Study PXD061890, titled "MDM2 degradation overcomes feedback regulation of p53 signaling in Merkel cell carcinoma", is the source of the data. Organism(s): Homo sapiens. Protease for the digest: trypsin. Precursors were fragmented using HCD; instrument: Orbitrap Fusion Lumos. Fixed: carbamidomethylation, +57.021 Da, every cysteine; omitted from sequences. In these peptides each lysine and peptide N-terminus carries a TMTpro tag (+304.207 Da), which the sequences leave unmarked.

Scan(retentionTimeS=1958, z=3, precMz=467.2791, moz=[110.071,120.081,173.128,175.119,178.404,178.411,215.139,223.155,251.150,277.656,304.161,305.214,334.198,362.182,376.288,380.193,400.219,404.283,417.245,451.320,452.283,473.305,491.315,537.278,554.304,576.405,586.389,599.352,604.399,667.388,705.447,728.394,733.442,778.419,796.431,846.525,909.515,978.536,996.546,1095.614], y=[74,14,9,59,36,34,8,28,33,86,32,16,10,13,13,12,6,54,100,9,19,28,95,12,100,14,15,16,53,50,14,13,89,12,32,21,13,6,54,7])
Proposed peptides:
* VSLELHIER (near certain)
Formula: C56[13C]7H107N15[15N]2O18 | Calculated monoisotopic mass: 1398.8156 Da | Precursor mass error: -0.1 ppm | Share of listed intensity explained: 87% | Bonds covered: 8 of 8 | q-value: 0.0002 | Source protein: Nuclear pore complex protein Nup85 (NUP85, Q9BW27) | Species: Homo sapiens | Stretches of unproven order: none
Ion assignments:
imm H 110.071
y1 175.119
int(LH-CO) 223.155
int(LH) 251.150
y4^2 277.656
y2 304.161
cleaved tag 305.214
y5^2 334.198
int(ELH-H2O) 362.182
a1 376.288
int(ELH) 380.193
y3-NH3 400.219
b1 404.283
y3 417.245
b2-H2O 473.305
b2 491.315
y4-NH3 537.278
y4 554.304
a3 576.405
b3-H2O 586.389
b3 604.399
y5 667.388
a4 705.447
b4 733.442
y6-H2O 778.419
y6 796.431
b5 846.525
y7 909.515
y8-H2O 978.536
y8 996.546